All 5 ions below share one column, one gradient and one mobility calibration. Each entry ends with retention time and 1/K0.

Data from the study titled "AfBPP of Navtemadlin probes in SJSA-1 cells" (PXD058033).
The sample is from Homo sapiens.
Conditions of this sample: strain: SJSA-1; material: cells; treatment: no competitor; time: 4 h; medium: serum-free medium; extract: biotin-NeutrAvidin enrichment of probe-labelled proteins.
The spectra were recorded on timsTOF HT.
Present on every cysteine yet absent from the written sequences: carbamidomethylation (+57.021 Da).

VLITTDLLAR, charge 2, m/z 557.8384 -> 1/K0 0.913, RT 15.1 min
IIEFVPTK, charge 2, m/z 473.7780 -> 1/K0 0.861, RT 9.5 min
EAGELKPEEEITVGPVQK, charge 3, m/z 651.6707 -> 1/K0 0.949, RT 9.4 min
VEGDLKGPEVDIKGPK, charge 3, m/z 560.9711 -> 1/K0 0.903, RT 7.8 min
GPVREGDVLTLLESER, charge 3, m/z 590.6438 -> 1/K0 0.866, RT 15.9 min